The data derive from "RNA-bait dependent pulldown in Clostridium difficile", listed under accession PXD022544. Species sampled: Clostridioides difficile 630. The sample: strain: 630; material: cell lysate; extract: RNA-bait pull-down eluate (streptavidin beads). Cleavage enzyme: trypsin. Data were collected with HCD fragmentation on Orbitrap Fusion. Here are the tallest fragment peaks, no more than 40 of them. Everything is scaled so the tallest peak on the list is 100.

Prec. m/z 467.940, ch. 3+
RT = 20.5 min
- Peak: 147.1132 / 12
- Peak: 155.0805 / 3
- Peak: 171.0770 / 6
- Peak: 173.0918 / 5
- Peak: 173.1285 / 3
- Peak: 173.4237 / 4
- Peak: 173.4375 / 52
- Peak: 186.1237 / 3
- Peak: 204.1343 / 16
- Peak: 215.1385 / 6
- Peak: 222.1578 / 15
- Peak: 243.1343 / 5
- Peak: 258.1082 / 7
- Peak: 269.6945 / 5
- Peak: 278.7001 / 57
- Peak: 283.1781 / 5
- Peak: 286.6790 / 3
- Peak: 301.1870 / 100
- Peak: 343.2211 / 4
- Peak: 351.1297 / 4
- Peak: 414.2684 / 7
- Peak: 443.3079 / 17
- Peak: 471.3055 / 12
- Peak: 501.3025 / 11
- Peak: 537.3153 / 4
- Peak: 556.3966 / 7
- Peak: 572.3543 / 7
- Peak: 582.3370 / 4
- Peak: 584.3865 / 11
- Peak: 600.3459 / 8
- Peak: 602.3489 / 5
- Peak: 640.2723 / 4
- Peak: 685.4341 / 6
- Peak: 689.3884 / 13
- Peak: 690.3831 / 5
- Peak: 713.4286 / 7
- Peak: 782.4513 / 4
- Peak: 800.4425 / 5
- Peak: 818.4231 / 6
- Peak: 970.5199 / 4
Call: RKSVLESTSLPGK - high, 99%
Modified residues: none
Chemical formula: C60H108N18O20
Monoisotopic mass: 1400.7987 Da
Backbone bonds with an ion: 9 of 12
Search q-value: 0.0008
Taxon: Clostridioides difficile
Residues whose order the peaks leave open: R1-V4
Peak identities:
* 147.11 = y1
* 155.08 = internal-PG
* 186.12 = y2-H2O
* 204.13 = y2
* 215.14 = internal-LE-CO
* 243.13 = internal-LE
* 283.18 = y3-H2O
* 301.19 = y3
* 414.27 = y4
* 443.31 = a4
* 471.31 = b4
* 501.30 = y5
* 584.39 = b5
* 602.35 = y6
* 685.43 = a6
* 689.39 = y7
* 713.43 = b6
* 782.45 = b7-H2O
* 818.42 = y8
* 970.52 = b9-H2O